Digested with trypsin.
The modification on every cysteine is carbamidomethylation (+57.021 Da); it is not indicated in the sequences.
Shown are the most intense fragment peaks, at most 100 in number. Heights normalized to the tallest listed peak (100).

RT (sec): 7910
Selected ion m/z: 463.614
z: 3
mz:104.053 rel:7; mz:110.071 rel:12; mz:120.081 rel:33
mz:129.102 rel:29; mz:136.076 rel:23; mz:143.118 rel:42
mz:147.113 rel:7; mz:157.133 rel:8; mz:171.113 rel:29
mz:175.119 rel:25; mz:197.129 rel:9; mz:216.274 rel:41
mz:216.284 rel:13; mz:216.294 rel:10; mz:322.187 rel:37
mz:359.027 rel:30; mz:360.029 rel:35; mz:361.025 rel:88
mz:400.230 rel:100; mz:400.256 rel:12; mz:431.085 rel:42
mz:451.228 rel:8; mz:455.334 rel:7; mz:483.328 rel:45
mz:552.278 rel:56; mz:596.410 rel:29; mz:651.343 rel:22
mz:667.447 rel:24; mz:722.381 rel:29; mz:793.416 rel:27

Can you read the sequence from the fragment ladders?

Precursor m/z 463.614 at 3+ works out to 1387.820 Da neutral mass.

y ladder, read from the C-terminal end, beginning with water plus a proton (19.018):
y1 175.119: +156.101 = R
y2 322.187: +147.068 = F
y3 451.228: +129.041 = E
y4 552.278: +101.050 = T
y5 651.343: +99.065 = V
y6 722.381: +71.038 = A
y7 793.416: +71.035 = A
Spacing between the final y ion and MH+: 595.41 = residues not identified by this step

The b-ion series, read from the N-terminus, with a start of 1.007 (one proton):
b? 483.328: +482.321 = residues not identified by this step
b? 596.410: +113.082 = L/I
b? 667.447: +71.037 = A

Sequence with mass gaps: [482.321]LAAVTEFR. L stands for leucine or isoleucine, which have the same mass.

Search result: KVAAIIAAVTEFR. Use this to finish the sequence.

482.321: KVAAI, 482.322 by calculation
Whole peptide: calculated 1387.819 Da, measured 1387.820.

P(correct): 0.99
Assigned peaks:
- y1 +R, 175.119
- y2 +F, 322.187
- y3 +E, 451.228
- y4 +T, 552.278
- y5 +V, 651.343
- y6 +A, 722.381
- y7 +A, 793.416
- b5, 483.328
- b6 +I, 596.410
- b7 +A, 667.447
- a5, 455.334
- immonium F, 120.081